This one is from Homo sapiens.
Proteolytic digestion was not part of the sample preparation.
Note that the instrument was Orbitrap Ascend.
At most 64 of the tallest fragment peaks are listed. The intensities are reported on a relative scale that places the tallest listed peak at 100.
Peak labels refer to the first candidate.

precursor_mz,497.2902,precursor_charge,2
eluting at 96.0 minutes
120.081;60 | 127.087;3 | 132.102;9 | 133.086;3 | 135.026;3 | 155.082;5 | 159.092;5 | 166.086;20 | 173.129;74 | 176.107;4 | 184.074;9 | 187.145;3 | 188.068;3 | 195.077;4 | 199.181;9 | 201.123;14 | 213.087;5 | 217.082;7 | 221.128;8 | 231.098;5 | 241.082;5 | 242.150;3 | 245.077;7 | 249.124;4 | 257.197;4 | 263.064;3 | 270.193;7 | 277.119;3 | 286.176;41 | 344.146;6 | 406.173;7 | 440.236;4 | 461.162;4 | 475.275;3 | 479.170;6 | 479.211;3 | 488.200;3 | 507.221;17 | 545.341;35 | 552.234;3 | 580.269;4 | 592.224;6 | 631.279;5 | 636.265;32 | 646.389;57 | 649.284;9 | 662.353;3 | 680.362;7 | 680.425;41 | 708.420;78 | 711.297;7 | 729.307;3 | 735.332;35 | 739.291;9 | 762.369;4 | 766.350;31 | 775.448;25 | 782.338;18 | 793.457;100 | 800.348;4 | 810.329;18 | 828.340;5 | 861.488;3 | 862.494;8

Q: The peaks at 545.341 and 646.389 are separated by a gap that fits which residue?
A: The gap equals 101.048 and corresponds to threonine (T), which has a residue mass of 101.048.

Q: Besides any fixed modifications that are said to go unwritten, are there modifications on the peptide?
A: None.

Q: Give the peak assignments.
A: y(1) at 132.102 | y(5) at 545.341 | y(6) at 646.389 | y(7) at 793.457 | b(2) at 201.123 | b(7) at 775.448 | a(2) at 173.129 | FT-CO internal at 221.128 | FT internal at 249.124 | LR internal at 270.193 | imm(F) at 120.081

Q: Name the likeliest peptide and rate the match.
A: SLFTGLRSI (99%)

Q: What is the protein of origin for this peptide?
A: Dual oxidase 1 (DUOX1, Q9NRD9), residues 1482 to 1490; number of other genes with the same peptide: 1.

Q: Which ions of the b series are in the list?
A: b2 and b7.

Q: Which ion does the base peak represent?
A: Peak at m/z 793.457, assigned y(7): the last 7 residues (FTGLRSI), charge 1+.

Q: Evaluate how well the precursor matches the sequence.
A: The error is +0.4 ppm, given a calculated m/z of 497.2900.